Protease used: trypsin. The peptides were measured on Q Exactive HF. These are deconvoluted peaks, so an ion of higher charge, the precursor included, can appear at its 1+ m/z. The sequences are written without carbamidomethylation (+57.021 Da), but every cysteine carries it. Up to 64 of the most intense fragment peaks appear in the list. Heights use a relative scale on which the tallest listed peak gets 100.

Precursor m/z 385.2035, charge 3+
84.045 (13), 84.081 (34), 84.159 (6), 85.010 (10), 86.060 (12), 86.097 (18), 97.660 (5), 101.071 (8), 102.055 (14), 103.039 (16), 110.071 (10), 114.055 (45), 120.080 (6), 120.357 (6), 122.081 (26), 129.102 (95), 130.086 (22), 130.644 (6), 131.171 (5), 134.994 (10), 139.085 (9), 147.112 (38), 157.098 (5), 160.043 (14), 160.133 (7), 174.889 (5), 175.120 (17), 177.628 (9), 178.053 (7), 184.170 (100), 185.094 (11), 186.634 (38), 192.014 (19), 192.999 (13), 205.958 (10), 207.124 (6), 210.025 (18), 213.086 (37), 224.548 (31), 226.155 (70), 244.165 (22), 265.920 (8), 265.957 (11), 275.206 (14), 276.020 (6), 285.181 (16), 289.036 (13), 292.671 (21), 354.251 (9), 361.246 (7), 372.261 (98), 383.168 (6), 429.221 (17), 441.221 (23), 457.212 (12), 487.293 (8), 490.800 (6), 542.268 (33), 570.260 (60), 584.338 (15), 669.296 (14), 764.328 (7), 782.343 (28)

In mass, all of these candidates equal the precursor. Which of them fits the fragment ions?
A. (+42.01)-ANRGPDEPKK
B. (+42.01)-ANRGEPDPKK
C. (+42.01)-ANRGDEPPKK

Candidate B. How many b and y ions does each candidate match? 7 for A, 11 for B and 7 for C.

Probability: 0.99
Assignments:
84.045: imm(E-H2O)
84.081: imm(K-NH3)
86.060: a1
102.055: imm(E)
114.055: b1
129.102: y1-H2O
130.086: y1-NH3
147.112: y1
186.634: y3^2
275.206: y2
292.671: y5^2
354.251: y3-H2O
372.261: y3
383.168: b7-NH3^2
441.221: b4
457.212: internal NRGE
487.293: y4
542.268: a5
570.260: b5
584.338: y5
764.328: b7-H2O
782.343: b7